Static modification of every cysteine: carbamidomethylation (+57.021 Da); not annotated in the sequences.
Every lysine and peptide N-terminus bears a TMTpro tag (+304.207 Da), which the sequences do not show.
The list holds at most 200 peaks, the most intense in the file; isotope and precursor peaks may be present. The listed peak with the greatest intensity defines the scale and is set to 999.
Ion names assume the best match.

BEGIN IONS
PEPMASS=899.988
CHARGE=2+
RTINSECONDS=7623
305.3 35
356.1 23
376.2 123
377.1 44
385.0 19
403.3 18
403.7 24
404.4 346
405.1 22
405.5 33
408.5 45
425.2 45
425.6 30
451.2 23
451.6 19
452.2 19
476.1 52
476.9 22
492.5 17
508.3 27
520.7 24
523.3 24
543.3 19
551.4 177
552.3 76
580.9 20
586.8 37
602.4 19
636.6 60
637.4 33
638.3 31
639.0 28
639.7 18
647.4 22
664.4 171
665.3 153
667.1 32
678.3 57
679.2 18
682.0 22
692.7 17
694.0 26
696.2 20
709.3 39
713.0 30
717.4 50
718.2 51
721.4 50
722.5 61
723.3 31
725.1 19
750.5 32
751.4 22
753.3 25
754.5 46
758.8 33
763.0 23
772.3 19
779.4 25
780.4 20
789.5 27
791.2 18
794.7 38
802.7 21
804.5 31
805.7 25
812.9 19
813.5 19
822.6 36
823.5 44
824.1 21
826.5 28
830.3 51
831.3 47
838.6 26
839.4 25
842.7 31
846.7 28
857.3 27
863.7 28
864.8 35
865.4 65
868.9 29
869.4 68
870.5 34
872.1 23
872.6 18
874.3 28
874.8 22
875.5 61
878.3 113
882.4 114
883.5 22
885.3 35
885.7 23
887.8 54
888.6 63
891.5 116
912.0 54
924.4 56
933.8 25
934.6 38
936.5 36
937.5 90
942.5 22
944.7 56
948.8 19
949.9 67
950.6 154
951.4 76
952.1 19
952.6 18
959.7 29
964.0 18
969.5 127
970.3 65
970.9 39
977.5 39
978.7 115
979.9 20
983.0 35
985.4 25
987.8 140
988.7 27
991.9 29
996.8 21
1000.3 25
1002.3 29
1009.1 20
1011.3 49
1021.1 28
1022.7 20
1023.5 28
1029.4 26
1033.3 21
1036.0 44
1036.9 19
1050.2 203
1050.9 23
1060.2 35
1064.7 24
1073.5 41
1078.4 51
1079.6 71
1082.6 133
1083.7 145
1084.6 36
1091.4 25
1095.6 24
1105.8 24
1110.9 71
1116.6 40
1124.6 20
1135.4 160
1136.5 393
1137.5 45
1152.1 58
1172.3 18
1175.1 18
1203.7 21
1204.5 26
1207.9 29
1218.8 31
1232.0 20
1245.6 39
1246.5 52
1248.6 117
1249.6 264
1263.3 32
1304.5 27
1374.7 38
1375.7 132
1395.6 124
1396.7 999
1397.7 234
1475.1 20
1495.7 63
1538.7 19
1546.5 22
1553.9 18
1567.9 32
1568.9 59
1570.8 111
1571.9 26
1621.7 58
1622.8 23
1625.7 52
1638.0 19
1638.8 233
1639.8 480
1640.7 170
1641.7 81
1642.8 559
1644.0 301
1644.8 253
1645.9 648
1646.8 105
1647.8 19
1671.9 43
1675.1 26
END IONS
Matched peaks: y3 = 425.2 | y6 = 830.3 | y7 = 977.5 | y8 = 1078.4 | y9 = 1135.4 | y10 = 1248.6 | y11 = 1395.6 | b1 = 404.4 | b2 = 551.4 | b3 = 664.4 | b4 = 721.4 | b5 = 822.6 | b6 = 969.5 | b7 = 1082.6 | b8 = 1245.6 | b9 = 1374.7 | b5-H2O = 804.5 | a1 = 376.2 | a2 = 523.3 | b2 iso1 = 552.3 | b6 iso1 = 970.3
Possible sequences:
- VFLGTFLYEYSR	secure, 99%
Modified residues: only the fixed ones
Matched intensity: 15%
Cleavages seen: 9 of 11
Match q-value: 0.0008
Measured neutral mass: 1797.961 Da
Stretches of unproven order: Y10-R12

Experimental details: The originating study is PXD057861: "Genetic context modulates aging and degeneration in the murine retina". Sampled organism(s): Mus musculus. Proteomics part of a multi-omics study of retinal aging across nine genetically diverse mouse strains (C57BL/6J, 129S1/SvImJ, NZO/HlLtJ, WSB/EiJ, CAST/EiJ, PWK/PhJ, NOD/ShiLtJ, A/J, BALB/cJ) at 4, 12 and 18+ months in both sexes. Retinal samples were randomized into TMTpro 16-plex multiplexes with a pooled carrier channel, so each run mixes strains and ages. The sample: material: retina; mixed conditions: nine mouse strains at 4, 12 and 18 months, both sexes, plus pooled carrier channel. Digest: trypsin. Instrument: Orbitrap Eclipse; fragmentation: CID. The fragment scans are low resolution (about ±0.5 m/z).